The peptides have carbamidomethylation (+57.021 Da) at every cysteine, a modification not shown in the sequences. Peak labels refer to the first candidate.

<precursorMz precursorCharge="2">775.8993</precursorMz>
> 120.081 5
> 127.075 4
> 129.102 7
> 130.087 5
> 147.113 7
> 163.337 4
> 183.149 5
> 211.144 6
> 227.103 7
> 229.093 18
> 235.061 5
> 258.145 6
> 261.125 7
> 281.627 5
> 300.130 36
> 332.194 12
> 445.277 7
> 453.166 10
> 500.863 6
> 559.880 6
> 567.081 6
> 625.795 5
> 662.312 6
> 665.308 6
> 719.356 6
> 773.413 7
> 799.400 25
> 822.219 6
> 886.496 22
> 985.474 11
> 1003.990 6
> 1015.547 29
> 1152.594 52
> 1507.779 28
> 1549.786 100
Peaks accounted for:
m/z 147.113: y1
m/z 332.194: y3
m/z 445.277: y4
m/z 773.413: y7
m/z 886.496: y8
m/z 1015.547: y9
m/z 1152.594: y10
m/z 229.093: b2
m/z 300.130: b3
m/z 665.308: b6
m/z 129.102: y1-H2O
m/z 130.087: y1-NH3
m/z 258.145: y2-NH3
Assignment: (carb)-ANAVHELAEQIGQK [90%]
Calculated monoisotopic mass: 1549.7849 Da
Precursor mass error: -0.5 ppm
Matched intensity: 44%
Backbone bonds with an ion: 9 of 13
Measured neutral mass: 1549.784 Da

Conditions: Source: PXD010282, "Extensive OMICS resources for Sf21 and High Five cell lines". The study covers Spodoptera frugiperda and Trichoplusia ni. Sample details: strain: High Five; material: cells; extract: tryptic peptides, high pH reversed-phase prefractionated; method: MaxQuant Andromeda peak list, HCD FTMS. Digestion enzyme: trypsin. Note that fragments of known charge are reported as if singly charged.